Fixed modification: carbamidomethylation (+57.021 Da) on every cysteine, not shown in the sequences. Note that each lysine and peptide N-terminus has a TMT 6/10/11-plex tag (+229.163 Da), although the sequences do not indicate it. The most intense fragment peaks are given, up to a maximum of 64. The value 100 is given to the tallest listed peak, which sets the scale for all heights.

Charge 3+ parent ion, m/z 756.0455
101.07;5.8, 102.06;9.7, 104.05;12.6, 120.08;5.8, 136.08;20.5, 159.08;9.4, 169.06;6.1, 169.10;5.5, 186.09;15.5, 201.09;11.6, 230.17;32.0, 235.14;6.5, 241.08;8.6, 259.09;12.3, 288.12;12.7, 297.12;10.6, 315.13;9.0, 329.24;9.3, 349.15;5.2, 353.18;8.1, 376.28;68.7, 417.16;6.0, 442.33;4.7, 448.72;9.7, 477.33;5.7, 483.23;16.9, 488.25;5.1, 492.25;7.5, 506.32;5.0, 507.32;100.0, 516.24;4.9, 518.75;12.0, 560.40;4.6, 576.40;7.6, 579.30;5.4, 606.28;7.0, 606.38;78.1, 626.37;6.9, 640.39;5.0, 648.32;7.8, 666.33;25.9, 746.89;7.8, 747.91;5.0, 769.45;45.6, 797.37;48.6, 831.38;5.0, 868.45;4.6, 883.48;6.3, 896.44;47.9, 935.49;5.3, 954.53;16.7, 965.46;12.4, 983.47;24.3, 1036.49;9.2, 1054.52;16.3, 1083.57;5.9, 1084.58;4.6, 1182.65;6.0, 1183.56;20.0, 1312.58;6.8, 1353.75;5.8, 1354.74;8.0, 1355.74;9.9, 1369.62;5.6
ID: DFSSMVSAEEGQYVMK
Posterior probability: 0.99
PTMs: only the fixed ones
Calculated mass: 2265.1063 Da
Error: +3.7 ppm
Explained intensity: 78%
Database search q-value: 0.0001
Organism: Rattus norvegicus
Stretches of unproven order: D1-S3
Fragment annotation:
ion	m/z
y(2)	507.32
y(3)	606.38
y(1)	376.28
b(5)	797.37
b(6)	896.44
y(4)	769.45
intact tag	230.17
b(4)	666.33
b(7)	983.47
imm(Y)	136.08
b(9)	1183.56
y(6)	954.53
b(8)	1054.52
internal GQ	186.09
internal SAE	288.12
imm(M)	104.05
b(7)-H2O	965.46
internal EE	259.09
internal AE	201.09
internal EGQ-H2O	297.12
imm(E)	102.06
internal SA	159.08
b(8)-H2O	1036.49
internal EGQ	315.13
internal EE-H2O	241.08
b(4)-H2O	648.32
b(10)	1312.58
internal SAEE	417.16
y(7)	1083.57
imm(Q)	101.07
imm(F)	120.08
b(11)	1369.62
b(3)	579.30
internal GQY	349.15

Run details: Taxonomy: Rattus norvegicus. Recorded for this sample: material: adenohypophysis; multiplexed conditions: negative control and GnRH (gonadorelin) treated. Digestion of the proteins employed trypsin. Run on Q Exactive HF, fragmented with HCD.